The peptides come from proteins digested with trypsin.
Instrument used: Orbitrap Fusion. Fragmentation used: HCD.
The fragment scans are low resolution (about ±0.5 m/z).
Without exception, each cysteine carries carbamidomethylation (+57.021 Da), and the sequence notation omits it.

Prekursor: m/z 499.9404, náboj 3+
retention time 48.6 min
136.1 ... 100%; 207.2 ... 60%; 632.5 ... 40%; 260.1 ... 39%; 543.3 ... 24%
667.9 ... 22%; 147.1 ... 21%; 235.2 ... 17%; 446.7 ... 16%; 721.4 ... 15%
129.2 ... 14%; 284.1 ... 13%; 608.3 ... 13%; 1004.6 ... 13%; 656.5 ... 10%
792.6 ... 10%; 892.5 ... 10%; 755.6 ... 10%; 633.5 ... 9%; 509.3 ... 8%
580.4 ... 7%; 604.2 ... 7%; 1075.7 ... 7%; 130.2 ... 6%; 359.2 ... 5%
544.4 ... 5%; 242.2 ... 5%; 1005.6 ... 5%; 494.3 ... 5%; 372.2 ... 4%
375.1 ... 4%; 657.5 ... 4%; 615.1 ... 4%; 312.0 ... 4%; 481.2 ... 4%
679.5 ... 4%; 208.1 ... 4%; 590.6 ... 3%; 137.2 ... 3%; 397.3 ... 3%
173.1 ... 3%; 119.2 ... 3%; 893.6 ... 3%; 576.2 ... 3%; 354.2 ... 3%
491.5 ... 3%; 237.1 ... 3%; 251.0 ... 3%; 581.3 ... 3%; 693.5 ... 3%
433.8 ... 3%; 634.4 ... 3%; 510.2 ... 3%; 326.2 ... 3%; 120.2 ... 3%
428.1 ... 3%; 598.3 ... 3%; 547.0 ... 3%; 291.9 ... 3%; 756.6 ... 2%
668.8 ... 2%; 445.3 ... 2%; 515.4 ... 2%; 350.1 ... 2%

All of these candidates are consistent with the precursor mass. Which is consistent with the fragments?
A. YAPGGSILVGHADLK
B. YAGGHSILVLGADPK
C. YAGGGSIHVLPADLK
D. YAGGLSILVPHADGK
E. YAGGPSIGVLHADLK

Answer: C, YAGGGSIHVLPADLK.

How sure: high
Fragment assignments: y1 at 147.1 | y2 at 260.1 | y5 at 543.3 | y6 at 656.5 | y7 at 755.6 | y8 at 892.5 | y8^2+ at 446.7 | y10^2+ at 547.0 | y13^2+ at 632.5 | y14^2+ at 667.9 | b2 at 235.2 | b8^2+ at 372.2 | y1-H2O at 129.2 | y2-H2O at 242.2 | a2 at 207.2 | imm Y at 136.1 | y5 isotope at 544.4 | y6 isotope at 657.5 | y7 isotope at 756.6 | y8 isotope at 893.6